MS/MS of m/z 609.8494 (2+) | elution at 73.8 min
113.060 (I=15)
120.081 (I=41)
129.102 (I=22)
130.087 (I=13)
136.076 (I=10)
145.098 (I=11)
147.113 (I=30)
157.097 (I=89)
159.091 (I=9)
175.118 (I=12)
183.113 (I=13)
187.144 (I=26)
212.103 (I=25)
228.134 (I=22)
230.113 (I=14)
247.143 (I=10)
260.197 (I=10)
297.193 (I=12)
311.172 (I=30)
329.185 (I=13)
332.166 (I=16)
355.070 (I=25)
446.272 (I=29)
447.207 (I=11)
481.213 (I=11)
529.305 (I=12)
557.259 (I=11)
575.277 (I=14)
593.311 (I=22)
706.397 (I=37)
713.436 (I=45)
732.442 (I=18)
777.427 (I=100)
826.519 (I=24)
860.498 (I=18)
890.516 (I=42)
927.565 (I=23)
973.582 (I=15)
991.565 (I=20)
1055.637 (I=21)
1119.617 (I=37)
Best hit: VGATLALM[Oxidation]WLK
Match probability: 0.99
Could also be: n/a
Calculated mass: 1217.6842 Da | Matched intensity: 70% | Bond coverage: 10 of 10 | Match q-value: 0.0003 | Neutral mass: 1217.684 Da | Stretches of unproven order: none
Fragment assignments: a2 at 129.102; y1-NH3 at 130.087; y1 at 147.113; b2 at 157.097; Imm-W at 159.091; internal-GAT-H2O at 212.103; b3 at 228.134; internal-GAT at 230.113; y2 at 260.197; b4-H2O at 311.172; b4 at 329.185; internal-ALM[Oxidation] at 332.166; y3 at 446.272; internal-LM[Oxidation]W at 447.207; y4 at 593.311; y5 at 706.397; y6-CH4SO at 713.436; y6 at 777.427; y7-CH4SO at 826.519; y7 at 890.516; y8-CH4SO at 927.565; y8 at 991.565; y10 at 1119.617

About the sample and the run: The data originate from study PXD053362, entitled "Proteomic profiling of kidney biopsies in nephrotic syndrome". The sample was sourced from Homo sapiens. The sample: material: laser-microdissected kidney biopsy tissue (FFPE); clinical group: idiopathic nephrotic syndrome. Digestion enzyme: trypsin. MS2 spectra: HCD, acquired on Orbitrap Exploris 480.